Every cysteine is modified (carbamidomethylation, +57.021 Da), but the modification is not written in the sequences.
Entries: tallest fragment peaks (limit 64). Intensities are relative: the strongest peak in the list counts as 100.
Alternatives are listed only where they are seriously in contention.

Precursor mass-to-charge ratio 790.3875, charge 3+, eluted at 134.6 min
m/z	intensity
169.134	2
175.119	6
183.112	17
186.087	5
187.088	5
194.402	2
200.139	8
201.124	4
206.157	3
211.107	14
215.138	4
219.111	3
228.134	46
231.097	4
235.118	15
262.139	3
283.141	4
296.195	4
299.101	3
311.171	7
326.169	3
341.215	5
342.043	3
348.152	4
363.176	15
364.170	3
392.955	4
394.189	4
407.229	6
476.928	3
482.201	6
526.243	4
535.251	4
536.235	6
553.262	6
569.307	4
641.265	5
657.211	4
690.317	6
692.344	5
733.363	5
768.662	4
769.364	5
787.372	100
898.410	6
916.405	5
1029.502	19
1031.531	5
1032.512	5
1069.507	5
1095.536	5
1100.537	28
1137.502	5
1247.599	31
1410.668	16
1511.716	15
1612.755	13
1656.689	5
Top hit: INLTEWTTYFALEPHQYDK (prob. 0.99)
Formula: C111H157N25O33
Intensity explained: 73%
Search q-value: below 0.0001
Protein match: HLCS (MEDL_61781, A0A8S3V5V8)
Protein positions: 82-100
Taxon: Mytilus edulis
Observed mass: 2368.141 Da
Peak annotations: y(2) = 262.14, y(4) = 553.26, y(5) = 690.32, y(6) = 787.37, y(6)++ = 394.19, y(7) = 916.41, y(8) = 1029.50, y(9) = 1100.54, y(10) = 1247.60, y(11) = 1410.67, y(12) = 1511.72, y(13) = 1612.76, b(2) = 228.13, b(3) = 341.22, y(4)-H2O = 535.25, y(4)-NH3 = 536.24, y(6)-H2O = 769.36, y(7)-H2O = 898.41, b(2)-NH3 = 211.11, a(2) = 200.14, int. LT = 215.14, int. FA = 219.11, int. TE = 231.10, int. PH = 235.12, int. PHQ = 363.18, int. PHQY = 526.24, int. PHQYD = 641.27

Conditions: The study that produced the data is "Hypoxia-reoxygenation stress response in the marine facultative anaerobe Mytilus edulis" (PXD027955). The sample analysed here came from Mytilus edulis. Experimental condition: material: digestive gland mitochondria; extract: phosphoprotein enrichment; treatment: normoxic control. Digestion of the proteins employed trypsin. The instrument was Q Exactive.